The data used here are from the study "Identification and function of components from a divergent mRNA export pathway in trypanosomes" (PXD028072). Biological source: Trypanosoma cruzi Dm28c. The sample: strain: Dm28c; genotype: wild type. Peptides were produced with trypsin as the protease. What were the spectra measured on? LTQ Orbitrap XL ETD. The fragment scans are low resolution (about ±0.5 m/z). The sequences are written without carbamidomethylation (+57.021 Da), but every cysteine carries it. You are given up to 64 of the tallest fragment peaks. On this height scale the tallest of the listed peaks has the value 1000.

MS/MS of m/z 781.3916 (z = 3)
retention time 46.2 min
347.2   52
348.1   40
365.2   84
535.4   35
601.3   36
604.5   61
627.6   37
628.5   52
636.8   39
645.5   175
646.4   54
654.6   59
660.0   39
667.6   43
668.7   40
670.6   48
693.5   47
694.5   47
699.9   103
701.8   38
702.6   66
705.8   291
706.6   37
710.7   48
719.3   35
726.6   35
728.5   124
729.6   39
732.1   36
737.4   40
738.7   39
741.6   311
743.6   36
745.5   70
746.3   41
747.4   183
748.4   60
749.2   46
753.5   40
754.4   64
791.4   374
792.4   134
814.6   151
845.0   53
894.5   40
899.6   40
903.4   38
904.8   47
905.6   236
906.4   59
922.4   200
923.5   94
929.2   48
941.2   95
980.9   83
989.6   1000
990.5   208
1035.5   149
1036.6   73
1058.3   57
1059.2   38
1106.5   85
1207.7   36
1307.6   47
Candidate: LNHPAPDFNETALMPNGTFKK
P(correct): 0.99
Also possible: -
PTMs: none
Formula: C105H160N28O31S
Calculated mass: 2341.1525 Da
Intensity explained: 53%
Peak identities:
b3: 365.2
y11++: 604.5
b12-H2O++: 645.5
y19+++: 705.8
b13++: 710.7
y7: 791.4
y7 M+1: 792.4
y16++: 905.6
y8: 922.4
y8 M+1: 923.5
y17++: 941.2
y18-NH3++ or y18-H2O++: 980.9
y18++: 989.6
y9: 1035.5
y9 M+1: 1036.6
y10: 1106.5
y11: 1207.7
b12: 1307.6